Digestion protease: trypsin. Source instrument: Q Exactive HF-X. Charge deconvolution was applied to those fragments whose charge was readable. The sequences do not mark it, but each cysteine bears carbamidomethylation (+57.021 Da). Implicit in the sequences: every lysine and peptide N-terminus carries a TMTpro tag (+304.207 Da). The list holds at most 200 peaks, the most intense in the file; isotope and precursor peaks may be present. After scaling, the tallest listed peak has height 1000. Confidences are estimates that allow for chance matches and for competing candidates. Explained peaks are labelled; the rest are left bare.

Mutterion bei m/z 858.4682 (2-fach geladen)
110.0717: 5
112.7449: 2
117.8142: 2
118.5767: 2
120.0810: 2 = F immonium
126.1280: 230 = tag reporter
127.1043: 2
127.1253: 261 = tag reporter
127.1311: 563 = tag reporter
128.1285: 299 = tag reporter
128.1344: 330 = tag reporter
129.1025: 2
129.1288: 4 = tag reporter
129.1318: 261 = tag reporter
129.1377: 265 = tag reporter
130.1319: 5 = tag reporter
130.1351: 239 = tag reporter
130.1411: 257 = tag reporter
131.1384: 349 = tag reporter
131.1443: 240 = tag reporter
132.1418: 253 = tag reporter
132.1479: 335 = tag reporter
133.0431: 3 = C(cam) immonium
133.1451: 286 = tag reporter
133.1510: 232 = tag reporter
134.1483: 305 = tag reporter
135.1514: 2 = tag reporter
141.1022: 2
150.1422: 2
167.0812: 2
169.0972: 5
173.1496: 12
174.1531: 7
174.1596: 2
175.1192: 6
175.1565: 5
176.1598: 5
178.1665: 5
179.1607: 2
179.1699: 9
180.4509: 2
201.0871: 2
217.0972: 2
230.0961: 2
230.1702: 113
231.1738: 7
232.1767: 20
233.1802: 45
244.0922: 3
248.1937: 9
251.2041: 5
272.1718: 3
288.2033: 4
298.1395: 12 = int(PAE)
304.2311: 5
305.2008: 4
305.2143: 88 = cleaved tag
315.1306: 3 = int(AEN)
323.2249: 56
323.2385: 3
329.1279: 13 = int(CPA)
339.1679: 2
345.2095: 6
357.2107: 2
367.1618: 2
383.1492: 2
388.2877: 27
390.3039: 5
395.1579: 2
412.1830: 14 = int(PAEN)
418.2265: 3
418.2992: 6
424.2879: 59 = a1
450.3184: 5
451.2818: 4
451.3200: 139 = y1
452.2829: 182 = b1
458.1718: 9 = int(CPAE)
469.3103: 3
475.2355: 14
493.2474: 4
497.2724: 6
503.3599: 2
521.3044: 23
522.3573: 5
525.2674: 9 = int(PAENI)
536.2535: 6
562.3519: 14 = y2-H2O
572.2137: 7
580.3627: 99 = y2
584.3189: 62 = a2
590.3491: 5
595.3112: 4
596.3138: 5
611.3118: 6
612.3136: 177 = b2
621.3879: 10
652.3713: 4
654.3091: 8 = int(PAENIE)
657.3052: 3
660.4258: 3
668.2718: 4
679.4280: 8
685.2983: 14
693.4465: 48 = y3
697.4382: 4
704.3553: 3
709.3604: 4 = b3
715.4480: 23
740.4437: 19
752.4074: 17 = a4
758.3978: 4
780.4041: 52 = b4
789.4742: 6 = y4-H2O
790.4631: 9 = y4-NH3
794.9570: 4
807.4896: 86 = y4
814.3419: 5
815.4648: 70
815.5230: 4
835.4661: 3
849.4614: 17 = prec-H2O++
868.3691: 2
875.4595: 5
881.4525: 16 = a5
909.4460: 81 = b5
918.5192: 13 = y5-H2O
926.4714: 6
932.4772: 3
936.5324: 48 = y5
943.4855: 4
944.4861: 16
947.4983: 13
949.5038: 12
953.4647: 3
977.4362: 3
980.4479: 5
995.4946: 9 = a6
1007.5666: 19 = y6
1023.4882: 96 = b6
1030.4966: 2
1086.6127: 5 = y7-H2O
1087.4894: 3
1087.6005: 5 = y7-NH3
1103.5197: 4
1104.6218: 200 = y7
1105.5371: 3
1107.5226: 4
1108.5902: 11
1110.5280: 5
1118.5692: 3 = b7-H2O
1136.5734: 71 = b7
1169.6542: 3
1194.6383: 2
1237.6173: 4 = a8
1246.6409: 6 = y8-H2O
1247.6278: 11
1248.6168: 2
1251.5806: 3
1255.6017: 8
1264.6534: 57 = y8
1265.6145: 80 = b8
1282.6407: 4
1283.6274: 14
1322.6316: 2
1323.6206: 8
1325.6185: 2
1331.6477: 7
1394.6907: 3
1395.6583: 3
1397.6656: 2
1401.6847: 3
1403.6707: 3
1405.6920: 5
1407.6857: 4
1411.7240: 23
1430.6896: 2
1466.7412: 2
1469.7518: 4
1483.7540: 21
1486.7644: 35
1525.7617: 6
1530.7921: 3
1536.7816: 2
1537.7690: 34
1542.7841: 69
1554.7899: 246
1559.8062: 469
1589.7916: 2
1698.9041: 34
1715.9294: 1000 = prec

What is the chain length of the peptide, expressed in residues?
Number of residues: 9.

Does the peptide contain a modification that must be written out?
No, none.

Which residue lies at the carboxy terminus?
The residue is lysine (K).

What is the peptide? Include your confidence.
FCPAENIEK
Conf.: 99%

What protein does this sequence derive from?
Mitochondrial-processing peptidase subunit alpha (LOC103049874, A0A9F2WL06), residues 134 to 142.

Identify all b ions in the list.
b1, b2, b3, b4, b5, b6, b7 and b8.

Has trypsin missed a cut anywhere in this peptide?
No.